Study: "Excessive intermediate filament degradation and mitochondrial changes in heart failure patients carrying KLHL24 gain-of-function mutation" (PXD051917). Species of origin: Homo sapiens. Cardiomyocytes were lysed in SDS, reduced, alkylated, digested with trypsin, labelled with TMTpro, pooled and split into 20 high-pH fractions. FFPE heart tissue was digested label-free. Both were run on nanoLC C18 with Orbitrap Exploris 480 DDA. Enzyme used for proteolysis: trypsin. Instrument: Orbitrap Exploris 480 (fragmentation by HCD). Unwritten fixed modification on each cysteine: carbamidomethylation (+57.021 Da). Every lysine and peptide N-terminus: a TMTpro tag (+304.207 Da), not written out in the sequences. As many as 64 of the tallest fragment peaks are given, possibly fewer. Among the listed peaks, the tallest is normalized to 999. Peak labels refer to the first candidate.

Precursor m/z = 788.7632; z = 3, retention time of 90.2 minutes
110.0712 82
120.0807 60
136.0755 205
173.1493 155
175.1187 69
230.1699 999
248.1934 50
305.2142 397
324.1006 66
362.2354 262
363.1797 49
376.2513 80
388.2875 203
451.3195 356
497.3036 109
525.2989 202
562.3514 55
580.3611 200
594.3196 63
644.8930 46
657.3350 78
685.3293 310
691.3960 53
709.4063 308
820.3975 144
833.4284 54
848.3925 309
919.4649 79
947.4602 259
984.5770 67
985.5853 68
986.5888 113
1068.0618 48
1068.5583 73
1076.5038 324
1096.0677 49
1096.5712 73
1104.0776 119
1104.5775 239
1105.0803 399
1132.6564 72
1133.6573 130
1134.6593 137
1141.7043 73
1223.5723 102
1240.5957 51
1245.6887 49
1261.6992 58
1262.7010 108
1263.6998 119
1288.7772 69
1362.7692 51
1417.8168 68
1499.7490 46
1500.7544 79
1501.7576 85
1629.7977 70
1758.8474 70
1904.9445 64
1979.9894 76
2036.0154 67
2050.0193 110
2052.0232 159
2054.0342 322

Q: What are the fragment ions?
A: y1 +K = 451.3195, y2 +E = 580.3611, y3 +E = 709.4063, y4 +K = 1141.7043, y5 +F = 1288.7772, y5²⁺ = 644.8930, y6 +E = 1417.8168, b1 +G = 362.2354, b2 +Y = 525.2989, b3 +C = 685.3293, b4 +Y = 848.3925, b5 +V = 947.4602, b6 +E = 1076.5038, b7 +F = 1223.5723, y2-H2O = 562.3514, y3-H2O = 691.3960, a2 = 497.3036, a3 = 657.3350, a4 = 820.3975, a5 = 919.4649, imm F = 120.0807, imm Y = 136.0755, whole tag = 305.2142

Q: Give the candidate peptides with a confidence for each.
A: GYCYVEFKEEK (firm)

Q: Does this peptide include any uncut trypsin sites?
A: It contains 1, located after K8.

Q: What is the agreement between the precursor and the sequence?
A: That is an error of +1.0 ppm, since the calculated m/z is 788.7624.